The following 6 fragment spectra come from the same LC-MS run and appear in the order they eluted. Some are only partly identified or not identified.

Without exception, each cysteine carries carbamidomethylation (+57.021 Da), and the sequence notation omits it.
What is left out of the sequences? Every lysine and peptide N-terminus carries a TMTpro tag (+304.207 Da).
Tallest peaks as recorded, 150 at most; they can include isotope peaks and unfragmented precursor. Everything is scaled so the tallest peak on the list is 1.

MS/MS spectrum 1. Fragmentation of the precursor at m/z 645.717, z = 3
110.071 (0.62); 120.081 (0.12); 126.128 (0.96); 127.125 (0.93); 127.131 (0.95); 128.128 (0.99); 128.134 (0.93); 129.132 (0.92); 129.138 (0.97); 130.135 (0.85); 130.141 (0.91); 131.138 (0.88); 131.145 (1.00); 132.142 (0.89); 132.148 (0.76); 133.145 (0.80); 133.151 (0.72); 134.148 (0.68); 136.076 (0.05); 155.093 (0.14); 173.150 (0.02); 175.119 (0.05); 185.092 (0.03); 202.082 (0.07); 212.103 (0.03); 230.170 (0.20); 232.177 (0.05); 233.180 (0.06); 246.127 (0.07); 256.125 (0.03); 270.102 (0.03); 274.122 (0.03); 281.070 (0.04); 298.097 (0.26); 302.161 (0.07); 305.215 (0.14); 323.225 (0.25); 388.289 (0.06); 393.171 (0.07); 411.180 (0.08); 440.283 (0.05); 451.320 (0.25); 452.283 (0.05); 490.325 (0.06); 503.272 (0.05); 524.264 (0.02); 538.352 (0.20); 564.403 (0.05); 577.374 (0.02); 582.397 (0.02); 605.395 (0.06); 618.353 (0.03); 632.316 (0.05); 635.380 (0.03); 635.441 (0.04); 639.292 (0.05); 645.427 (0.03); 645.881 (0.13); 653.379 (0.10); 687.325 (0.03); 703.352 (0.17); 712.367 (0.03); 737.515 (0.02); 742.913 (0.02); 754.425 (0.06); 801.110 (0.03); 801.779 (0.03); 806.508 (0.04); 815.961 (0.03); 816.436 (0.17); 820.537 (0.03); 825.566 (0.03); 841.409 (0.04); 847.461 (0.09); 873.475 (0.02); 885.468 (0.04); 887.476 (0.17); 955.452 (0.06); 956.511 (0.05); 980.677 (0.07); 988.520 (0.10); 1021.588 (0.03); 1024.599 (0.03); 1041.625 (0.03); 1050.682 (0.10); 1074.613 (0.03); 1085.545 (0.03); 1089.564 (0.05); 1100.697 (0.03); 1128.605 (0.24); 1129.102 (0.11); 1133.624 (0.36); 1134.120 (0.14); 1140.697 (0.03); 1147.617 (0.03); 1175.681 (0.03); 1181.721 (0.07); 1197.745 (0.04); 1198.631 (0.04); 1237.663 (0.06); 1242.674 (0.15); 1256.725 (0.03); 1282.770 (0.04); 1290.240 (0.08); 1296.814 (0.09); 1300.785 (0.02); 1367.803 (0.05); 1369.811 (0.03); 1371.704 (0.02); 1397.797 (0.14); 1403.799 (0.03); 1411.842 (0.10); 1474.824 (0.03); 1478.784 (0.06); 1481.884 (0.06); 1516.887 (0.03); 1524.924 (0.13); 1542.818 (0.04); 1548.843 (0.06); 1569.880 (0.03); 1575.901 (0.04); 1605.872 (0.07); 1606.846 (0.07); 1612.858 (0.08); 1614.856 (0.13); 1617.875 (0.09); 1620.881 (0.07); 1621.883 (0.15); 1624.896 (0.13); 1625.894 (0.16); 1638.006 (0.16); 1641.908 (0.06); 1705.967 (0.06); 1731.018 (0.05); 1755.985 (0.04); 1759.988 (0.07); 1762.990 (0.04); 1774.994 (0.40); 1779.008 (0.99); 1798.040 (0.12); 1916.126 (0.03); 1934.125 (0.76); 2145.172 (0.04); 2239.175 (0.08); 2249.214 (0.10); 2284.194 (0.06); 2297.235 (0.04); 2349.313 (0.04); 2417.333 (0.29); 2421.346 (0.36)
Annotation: 451.32 [y1 +K], 538.35 [y2 +S], 653.38 [y3 +N[Deamidated]], 754.43 [y4 +T], 885.47 [y5 +M], 956.51 [y6 +A], 1085.55 [y7 +E], 1198.63 [y8 +L], 737.52 [b1 +K], 490.33 [b3 2+ +LE], 1050.68 [b4 +A], 1181.72 [b5 +M], 1282.77 [b6 +T], 1397.80 [b7 +N[Deamidated]], 742.91 [b8 2+ +S], 1369.81 [a7], 305.22 [whole tag], 126.13 [reporter ion], 127.13 [reporter ion], 127.13 [reporter ion], 128.13 [reporter ion], 128.13 [reporter ion], 129.13 [reporter ion], 129.14 [reporter ion], 130.14 [reporter ion], 130.14 [reporter ion], 131.14 [reporter ion], 131.15 [reporter ion], 132.14 [reporter ion], 132.15 [reporter ion], 133.15 [reporter ion], 133.15 [reporter ion], 134.15 [reporter ion]
Likeliest peptide: KLEAMTN[Deamidated]SK
P(correct): 0.90
Other candidates: n/a
Neutral mass: 1934.129 Da

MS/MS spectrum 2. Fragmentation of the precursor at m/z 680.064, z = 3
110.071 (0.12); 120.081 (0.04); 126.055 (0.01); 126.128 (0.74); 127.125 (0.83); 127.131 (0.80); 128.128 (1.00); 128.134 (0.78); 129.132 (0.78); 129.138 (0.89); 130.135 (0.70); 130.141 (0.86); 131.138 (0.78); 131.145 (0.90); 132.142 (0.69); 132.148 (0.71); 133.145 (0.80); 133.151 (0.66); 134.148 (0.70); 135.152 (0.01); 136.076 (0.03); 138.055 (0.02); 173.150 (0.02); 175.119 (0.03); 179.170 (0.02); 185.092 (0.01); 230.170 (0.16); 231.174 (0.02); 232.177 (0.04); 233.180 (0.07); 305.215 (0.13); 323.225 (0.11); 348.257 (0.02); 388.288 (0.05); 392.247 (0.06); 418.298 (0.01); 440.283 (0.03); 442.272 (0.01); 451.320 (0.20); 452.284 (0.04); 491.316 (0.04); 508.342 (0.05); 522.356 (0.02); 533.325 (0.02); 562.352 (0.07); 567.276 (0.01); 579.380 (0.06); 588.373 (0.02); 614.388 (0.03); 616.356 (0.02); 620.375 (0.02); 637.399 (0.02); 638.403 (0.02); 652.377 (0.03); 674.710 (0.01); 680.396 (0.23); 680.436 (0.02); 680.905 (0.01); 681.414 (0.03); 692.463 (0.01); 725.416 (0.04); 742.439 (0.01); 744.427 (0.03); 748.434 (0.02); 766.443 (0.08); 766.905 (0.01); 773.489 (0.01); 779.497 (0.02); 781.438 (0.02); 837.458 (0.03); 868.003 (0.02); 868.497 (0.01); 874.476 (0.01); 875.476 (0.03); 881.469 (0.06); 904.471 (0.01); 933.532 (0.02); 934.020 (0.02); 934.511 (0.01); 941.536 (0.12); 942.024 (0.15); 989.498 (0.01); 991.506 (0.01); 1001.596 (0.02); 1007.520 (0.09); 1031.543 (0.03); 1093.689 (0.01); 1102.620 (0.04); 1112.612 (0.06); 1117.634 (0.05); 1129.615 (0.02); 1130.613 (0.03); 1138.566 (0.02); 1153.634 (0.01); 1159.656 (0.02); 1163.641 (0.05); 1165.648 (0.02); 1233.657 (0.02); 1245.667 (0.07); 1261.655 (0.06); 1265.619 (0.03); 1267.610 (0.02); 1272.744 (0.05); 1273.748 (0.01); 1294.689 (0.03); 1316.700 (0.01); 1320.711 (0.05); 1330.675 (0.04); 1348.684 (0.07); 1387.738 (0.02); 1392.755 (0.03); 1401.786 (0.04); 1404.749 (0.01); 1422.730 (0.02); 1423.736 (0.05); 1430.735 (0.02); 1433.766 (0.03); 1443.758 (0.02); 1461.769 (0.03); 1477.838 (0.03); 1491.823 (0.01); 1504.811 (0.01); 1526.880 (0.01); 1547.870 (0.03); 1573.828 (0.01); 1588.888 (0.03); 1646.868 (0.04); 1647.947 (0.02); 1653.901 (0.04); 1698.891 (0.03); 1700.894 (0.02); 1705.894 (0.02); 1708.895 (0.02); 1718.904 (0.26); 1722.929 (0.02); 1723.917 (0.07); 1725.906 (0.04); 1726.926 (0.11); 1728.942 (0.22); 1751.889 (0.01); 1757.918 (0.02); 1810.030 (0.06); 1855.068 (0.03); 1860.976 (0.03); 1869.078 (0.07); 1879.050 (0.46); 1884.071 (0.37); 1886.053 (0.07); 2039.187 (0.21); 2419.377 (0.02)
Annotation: 451.32 [y1 +K], 637.40 [y2 +W], 766.44 [y3 +E], 881.47 [y4 +D], 1547.87 [y7 +AYK], 392.25 [b1 +S], 491.32 [b2 +V], 562.35 [b3 +A], 725.42 [b4 +Y], 1272.74 [b6 +KD], 1401.79 [b7 +E], 620.38 [y2-NH3], 748.43 [y3-H2O], 136.08 [immonium Y], 305.22 [whole tag], 126.13 [reporter ion], 127.13 [reporter ion], 127.13 [reporter ion], 128.13 [reporter ion], 128.13 [reporter ion], 129.13 [reporter ion], 129.14 [reporter ion], 130.14 [reporter ion], 130.14 [reporter ion], 131.14 [reporter ion], 131.15 [reporter ion], 132.14 [reporter ion], 132.15 [reporter ion], 133.15 [reporter ion], 133.15 [reporter ion], 134.15 [reporter ion], 135.15 [reporter ion], 1273.75 [b6 isotope]
Likeliest peptide: SVAYKDEWK
P(correct): 0.90
Other candidates: n/a
Neutral mass: 2037.170 Da; Cleavage: one end was not made by the enzyme

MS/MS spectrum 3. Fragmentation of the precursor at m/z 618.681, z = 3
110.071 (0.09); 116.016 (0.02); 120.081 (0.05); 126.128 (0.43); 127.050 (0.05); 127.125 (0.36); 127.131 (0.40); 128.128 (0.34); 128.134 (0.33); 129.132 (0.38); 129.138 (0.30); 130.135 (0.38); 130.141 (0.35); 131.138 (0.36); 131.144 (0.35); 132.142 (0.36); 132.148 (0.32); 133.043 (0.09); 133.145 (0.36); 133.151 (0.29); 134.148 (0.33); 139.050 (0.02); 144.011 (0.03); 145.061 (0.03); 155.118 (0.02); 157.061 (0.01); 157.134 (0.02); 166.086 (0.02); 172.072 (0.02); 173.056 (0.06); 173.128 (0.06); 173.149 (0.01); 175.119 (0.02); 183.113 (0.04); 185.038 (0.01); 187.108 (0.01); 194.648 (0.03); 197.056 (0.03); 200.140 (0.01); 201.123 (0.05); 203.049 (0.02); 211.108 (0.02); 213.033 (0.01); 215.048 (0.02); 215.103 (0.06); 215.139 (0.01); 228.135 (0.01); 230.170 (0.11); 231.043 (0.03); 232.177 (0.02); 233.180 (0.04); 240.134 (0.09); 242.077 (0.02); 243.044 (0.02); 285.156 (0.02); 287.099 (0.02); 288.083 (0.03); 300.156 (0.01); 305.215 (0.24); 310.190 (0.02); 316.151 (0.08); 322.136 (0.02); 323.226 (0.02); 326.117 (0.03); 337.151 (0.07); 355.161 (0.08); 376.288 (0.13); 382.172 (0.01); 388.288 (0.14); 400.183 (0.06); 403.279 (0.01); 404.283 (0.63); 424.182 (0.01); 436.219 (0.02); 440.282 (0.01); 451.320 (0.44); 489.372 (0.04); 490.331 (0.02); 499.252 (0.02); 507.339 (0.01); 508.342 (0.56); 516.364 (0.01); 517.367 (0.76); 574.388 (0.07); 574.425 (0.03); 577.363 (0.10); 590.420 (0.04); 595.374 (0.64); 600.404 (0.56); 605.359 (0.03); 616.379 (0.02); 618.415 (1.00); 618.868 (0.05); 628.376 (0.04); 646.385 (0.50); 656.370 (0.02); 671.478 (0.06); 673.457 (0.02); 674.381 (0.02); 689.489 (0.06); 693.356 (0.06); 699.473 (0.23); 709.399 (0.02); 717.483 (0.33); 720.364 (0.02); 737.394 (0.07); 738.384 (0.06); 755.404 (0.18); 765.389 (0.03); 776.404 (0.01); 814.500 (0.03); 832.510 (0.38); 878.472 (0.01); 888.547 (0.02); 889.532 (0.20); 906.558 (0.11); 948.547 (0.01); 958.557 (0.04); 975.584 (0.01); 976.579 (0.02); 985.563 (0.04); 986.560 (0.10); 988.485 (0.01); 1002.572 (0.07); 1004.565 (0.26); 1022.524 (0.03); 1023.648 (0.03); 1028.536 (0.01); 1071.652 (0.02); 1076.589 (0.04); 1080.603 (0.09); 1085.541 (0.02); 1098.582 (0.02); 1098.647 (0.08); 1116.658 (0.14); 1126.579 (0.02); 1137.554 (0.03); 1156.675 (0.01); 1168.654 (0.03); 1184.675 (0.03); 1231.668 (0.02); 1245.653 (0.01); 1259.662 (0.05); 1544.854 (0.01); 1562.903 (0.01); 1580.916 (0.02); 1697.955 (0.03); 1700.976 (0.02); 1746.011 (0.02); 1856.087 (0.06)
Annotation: 451.32 [y1 +K], 508.34 [y2 +G], 595.37 [y3 +S], 755.40 [y4 +C], 1022.52 [y7 +GN[Ammonia-loss]I], 1137.55 [y8 +D], 404.28 [b1 +V], 517.37 [b2 +I], 717.48 [b4 +TV], 832.51 [b5 +D], 889.53 [b6 +G], 1259.66 [b9 +N[Ammonia-loss]IC], 490.33 [y2-H2O], 577.36 [y3-H2O], 737.39 [y4-H2O], 738.38 [y4-NH3], 600.40 [b3-H2O], 699.47 [b4-H2O], 814.50 [b5-H2O], 376.29 [a1], 489.37 [a2], 590.42 [a3], 689.49 [a4], 1231.67 [a9], 127.05 [internal SG-H2O], 145.06 [internal SG], 173.06 [internal DG], 173.13 [internal TV-CO], 183.11 [internal N[Ammonia-loss]I-CO], 187.11 [internal VD-CO], 201.12 [internal TV], 211.11 [internal N[Ammonia-loss]I], 215.10 [internal VD], 215.14 [internal IT], 316.15 [internal TVD], 133.04 [immonium C(cam)], 305.22 [whole tag], 126.13 [reporter ion], 127.13 [reporter ion], 127.13 [reporter ion], 128.13 [reporter ion], 128.13 [reporter ion], 129.13 [reporter ion], 129.14 [reporter ion], 130.14 [reporter ion], 130.14 [reporter ion], 131.14 [reporter ion], 131.14 [reporter ion], 132.14 [reporter ion], 132.15 [reporter ion], 133.15 [reporter ion], 133.15 [reporter ion], 134.15 [reporter ion]
Likeliest peptide: VITVDGN[Ammonia-loss]ICSGK
P(correct): 0.75
Other candidates: another sequence or form (0.25)
Neutral mass: 1853.021 Da

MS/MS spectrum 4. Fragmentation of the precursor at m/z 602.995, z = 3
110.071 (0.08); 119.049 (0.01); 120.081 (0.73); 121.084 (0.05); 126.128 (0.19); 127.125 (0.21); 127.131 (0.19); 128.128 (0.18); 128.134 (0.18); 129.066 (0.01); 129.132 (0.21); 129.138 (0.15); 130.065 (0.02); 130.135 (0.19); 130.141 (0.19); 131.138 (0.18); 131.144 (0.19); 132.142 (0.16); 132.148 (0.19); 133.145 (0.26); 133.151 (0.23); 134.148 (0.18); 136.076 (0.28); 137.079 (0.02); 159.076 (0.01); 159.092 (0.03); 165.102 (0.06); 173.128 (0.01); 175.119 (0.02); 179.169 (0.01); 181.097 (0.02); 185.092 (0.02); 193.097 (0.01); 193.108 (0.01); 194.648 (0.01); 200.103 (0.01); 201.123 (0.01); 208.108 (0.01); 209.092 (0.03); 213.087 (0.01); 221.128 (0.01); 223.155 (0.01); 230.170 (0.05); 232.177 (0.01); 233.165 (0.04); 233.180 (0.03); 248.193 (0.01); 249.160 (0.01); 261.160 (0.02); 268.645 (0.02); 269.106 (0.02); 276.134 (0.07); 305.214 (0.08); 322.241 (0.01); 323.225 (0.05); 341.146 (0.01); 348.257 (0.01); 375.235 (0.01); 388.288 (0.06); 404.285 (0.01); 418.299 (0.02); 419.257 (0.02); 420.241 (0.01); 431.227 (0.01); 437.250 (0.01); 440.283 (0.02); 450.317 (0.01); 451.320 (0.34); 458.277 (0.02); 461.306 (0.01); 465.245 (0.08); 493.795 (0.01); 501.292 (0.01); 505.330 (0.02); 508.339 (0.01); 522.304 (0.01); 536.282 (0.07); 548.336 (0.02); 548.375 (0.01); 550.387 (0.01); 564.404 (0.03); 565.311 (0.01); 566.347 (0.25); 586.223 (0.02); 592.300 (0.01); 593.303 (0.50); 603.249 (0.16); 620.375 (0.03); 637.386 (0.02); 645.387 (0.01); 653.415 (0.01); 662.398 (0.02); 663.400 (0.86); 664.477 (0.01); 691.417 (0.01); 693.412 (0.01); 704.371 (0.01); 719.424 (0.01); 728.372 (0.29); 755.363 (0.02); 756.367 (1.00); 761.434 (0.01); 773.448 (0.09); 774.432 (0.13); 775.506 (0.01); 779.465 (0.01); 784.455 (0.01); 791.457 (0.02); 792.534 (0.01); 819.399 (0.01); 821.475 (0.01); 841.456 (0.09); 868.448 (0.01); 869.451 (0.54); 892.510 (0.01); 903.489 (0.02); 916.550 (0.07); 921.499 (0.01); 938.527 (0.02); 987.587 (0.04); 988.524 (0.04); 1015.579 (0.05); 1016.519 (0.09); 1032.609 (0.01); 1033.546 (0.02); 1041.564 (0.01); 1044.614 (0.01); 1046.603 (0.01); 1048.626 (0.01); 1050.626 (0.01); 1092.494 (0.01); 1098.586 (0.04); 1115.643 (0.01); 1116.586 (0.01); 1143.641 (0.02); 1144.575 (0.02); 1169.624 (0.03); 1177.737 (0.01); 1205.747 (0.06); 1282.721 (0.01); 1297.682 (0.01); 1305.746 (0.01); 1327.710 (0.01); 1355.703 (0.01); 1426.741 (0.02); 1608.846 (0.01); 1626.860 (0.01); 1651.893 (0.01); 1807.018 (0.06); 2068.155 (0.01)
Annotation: 451.32 [y1 +K], 566.35 [y2 +D], 663.40 [y3 +P], 791.46 [y4 +Q], 938.53 [y5 +F], 465.25 [b1 +C], 536.28 [b2 +A], 593.30 [b3 +G], 756.37 [b4 +Y], 869.45 [b5 +L], 1016.52 [b6 +F], 1144.58 [b7 +Q], 548.34 [y2-H2O], 645.39 [y3-H2O], 773.45 [y4-H2O], 774.43 [y4-NH3], 921.50 [y5-NH3], 437.25 [a1], 565.31 [a3], 728.37 [a4], 841.46 [a5], 988.52 [a6], 1116.59 [a7], 129.07 [internal AG], 185.09 [internal PD-CO], 213.09 [internal PD], 233.17 [internal LF-CO], 261.16 [internal LF], 276.13 [internal FQ], 341.15 [internal QPD], 120.08 [immonium F], 136.08 [immonium Y], 305.21 [whole tag], 126.13 [reporter ion], 127.13 [reporter ion], 127.13 [reporter ion], 128.13 [reporter ion], 128.13 [reporter ion], 129.13 [reporter ion], 129.14 [reporter ion], 130.14 [reporter ion], 130.14 [reporter ion], 131.14 [reporter ion], 131.14 [reporter ion], 132.14 [reporter ion], 132.15 [reporter ion], 133.15 [reporter ion], 133.15 [reporter ion], 134.15 [reporter ion], 121.08 [immonium F isotope], 137.08 [immonium Y isotope]
Likeliest peptide: CAGYLFQPDK
P(correct): 0.99
Other candidates: n/a
Neutral mass: 1805.963 Da; Cleavage: one end was not made by the enzyme

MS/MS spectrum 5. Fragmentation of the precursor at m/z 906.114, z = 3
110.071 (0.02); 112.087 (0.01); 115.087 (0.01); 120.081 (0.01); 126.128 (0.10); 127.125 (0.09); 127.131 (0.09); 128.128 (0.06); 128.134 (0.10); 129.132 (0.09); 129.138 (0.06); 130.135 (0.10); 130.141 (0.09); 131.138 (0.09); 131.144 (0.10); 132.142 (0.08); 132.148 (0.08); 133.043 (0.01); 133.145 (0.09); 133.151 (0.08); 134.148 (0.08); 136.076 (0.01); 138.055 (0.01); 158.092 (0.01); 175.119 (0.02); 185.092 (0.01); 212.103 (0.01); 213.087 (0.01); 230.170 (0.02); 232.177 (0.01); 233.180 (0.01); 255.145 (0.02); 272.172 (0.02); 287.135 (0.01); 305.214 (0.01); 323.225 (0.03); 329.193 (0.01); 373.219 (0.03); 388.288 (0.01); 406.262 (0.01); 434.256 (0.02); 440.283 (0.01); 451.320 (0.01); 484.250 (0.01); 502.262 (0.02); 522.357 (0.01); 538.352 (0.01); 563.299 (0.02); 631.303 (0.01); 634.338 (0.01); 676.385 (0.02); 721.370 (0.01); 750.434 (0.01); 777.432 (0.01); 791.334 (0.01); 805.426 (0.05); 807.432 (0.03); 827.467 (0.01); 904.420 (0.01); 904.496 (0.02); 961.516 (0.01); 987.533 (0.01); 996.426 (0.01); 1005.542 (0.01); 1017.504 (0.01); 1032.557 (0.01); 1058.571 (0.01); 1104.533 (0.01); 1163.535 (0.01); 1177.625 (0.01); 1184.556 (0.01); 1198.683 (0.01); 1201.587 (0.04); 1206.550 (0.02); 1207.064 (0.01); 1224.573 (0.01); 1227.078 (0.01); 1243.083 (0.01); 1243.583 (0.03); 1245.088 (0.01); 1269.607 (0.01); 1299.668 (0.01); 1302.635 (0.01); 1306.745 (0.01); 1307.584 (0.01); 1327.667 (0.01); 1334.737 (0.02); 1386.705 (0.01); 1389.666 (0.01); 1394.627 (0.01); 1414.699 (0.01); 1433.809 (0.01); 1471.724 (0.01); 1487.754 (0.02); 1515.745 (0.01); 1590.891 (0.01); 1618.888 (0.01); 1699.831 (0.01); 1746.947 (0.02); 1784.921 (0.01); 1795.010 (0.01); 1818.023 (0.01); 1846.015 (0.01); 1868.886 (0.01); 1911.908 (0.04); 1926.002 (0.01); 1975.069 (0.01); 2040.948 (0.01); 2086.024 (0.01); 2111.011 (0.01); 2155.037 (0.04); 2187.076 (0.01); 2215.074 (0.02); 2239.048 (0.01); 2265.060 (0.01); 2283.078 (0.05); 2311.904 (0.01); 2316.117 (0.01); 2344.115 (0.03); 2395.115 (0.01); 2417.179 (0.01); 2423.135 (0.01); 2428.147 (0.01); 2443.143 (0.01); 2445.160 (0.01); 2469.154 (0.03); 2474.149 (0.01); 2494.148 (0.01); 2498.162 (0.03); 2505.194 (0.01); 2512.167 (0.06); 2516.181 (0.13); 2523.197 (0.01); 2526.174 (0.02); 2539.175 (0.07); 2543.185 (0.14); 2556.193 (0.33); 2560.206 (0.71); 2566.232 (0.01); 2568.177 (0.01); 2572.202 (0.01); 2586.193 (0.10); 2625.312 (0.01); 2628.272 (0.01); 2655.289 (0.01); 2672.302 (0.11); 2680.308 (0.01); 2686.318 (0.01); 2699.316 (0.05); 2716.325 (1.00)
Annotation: nothing assigned
Likeliest peptide: unassigned
Neutral mass: 2715.320 Da

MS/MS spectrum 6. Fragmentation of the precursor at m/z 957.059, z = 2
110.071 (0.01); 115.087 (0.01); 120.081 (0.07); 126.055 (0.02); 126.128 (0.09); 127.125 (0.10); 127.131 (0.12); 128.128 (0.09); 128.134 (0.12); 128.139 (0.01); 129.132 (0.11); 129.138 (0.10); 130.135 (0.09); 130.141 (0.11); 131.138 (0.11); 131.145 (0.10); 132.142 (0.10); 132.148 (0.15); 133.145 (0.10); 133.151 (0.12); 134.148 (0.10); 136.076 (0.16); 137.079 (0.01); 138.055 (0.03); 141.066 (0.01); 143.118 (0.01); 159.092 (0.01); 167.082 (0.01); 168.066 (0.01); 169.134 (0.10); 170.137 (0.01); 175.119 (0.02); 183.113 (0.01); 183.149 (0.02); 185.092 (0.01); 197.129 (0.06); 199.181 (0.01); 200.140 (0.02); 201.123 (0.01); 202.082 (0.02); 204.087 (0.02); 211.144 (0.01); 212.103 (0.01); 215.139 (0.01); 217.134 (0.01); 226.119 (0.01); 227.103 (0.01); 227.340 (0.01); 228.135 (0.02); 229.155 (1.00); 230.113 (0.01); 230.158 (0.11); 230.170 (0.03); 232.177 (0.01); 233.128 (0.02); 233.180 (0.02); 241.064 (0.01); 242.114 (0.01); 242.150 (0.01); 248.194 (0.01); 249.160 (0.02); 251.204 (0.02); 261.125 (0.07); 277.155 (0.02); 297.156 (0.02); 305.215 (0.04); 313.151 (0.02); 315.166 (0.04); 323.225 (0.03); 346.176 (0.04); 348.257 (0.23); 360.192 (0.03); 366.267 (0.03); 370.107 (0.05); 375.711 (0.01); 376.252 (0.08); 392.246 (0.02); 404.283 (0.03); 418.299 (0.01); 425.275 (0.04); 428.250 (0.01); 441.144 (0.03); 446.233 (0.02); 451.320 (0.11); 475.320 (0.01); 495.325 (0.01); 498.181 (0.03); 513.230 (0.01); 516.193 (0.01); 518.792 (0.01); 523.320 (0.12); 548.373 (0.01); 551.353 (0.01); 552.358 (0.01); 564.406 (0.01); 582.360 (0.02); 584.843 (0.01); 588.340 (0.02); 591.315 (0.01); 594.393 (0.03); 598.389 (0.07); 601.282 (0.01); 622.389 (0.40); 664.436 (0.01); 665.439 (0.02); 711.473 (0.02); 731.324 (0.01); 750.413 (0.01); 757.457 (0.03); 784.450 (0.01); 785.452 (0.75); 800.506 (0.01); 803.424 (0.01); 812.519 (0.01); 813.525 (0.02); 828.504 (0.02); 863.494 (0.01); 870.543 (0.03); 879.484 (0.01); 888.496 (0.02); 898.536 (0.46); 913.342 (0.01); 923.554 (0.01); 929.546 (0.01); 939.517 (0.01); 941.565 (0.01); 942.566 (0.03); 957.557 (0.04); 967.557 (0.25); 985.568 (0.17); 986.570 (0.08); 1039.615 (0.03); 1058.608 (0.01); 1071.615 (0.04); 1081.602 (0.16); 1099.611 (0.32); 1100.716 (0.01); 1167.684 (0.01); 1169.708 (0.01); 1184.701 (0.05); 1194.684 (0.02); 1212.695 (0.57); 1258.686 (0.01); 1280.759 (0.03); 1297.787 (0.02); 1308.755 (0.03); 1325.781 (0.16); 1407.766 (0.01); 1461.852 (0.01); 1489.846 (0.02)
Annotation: 229.16 [y2 +PL], 425.28 [y4 +PV], 588.34 [y5 +Y], 376.25 [b1 +A], 523.32 [b2 +F], 622.39 [b3 +V], 785.45 [b4 +Y], 898.54 [b5 +L], 985.57 [b6 +S], 1099.61 [b7 +N], 1212.70 [b8 +L], 1325.78 [b9 +L], 211.14 [y2-H2O], 967.56 [b6-H2O], 1081.60 [b7-H2O], 1194.68 [b8-H2O], 1308.76 [b9-NH3], 348.26 [a1], 495.33 [a2], 594.39 [a3], 757.46 [a4], 870.54 [a5], 1071.62 [a7], 1184.70 [a8], 1297.79 [a9], 169.13 [internal PV-CO], 183.11 [internal LS-H2O], 197.13 [internal PV], 200.14 [internal NL-CO], 201.12 [internal LS], 202.08 [internal SN], 228.14 [internal NL], 233.13 [internal YP-CO], 249.16 [internal YL-CO], 261.13 [internal YP], 277.16 [internal YL], 297.16 [internal LSN-H2O], 315.17 [internal LSN], 360.19 [internal YPV], 428.25 [internal LSNL], 120.08 [immonium F], 136.08 [immonium Y], 305.22 [whole tag], 126.13 [reporter ion], 127.13 [reporter ion], 127.13 [reporter ion], 128.13 [reporter ion], 128.13 [reporter ion], 128.14 [reporter ion], 129.13 [reporter ion], 129.14 [reporter ion], 130.14 [reporter ion], 130.14 [reporter ion], 131.14 [reporter ion], 131.15 [reporter ion], 132.14 [reporter ion], 132.15 [reporter ion], 133.15 [reporter ion], 133.15 [reporter ion], 134.15 [reporter ion], 137.08 [immonium Y isotope], 170.14 [internal PV-CO isotope], 230.16 [y2 isotope], 986.57 [b6 isotope]
Likeliest peptide: AFVYLSNLLYPVPL
P(correct): 0.99
Other candidates: n/a
Neutral mass: 1912.103 Da; Cleavage: one end was not made by the enzyme

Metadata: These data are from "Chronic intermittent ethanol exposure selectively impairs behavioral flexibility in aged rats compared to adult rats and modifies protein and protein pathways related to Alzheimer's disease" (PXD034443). The sample was obtained from Rattus norvegicus. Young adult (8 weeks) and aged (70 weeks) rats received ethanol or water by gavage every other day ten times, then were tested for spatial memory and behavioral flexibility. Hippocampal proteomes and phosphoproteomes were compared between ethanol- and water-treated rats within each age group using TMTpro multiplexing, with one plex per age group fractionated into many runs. Sample details: material: hippocampus; time: young adult (8 weeks old at start); tmt mix: ethanol gavage and water gavage rats; fraction: 9. The sample was digested using trypsin. The spectra were recorded on Q Exactive HF.